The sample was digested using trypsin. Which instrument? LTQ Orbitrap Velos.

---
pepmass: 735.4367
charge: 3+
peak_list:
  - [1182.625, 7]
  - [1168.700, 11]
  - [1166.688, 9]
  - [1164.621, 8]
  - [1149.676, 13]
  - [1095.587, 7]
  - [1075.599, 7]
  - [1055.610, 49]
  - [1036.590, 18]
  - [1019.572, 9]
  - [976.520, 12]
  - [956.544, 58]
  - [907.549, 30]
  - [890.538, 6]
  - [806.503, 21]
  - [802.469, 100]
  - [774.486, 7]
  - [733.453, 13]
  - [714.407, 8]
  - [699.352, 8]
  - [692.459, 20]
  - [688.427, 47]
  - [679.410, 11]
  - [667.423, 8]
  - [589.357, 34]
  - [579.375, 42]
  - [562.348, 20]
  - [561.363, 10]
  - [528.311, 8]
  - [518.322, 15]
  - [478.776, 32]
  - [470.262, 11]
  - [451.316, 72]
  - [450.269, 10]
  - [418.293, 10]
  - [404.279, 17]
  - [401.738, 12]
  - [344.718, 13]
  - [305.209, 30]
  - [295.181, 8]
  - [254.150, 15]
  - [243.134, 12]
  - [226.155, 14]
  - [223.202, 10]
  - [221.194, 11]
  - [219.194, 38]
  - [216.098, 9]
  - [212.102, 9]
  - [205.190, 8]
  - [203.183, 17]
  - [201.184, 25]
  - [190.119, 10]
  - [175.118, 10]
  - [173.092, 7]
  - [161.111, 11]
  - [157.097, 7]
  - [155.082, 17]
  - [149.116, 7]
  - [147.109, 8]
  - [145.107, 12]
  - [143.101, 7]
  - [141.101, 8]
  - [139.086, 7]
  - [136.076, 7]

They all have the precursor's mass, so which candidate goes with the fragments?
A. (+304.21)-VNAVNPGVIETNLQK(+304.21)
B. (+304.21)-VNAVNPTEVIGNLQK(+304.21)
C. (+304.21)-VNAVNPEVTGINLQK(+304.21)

A, peptide (+304.21)-VNAVNPGVIETNLQK(+304.21). Ion matches (b and y): 15 for A, 9 for B and 9 for C.

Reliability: secure
Peak assignments: internal PG = 155.08, internal GV = 157.10, internal NP = 212.10, internal TN = 216.10, internal IE = 243.13, internal PGV = 254.15, tag ion = 305.21, b1+ = 404.28, y1+ = 451.32, b2+ = 518.32, a3+ = 561.36, y2-NH3+ = 562.35, y2+ = 579.38, b3+ = 589.36, b4+ = 688.43, y3+ = 692.46, b5+ = 802.47, y4+ = 806.50, y5+ = 907.55, b7+ = 956.54, y6-NH3+ = 1019.57, y6+ = 1036.59, b8+ = 1055.61, y7+ = 1149.68, b9+ = 1168.70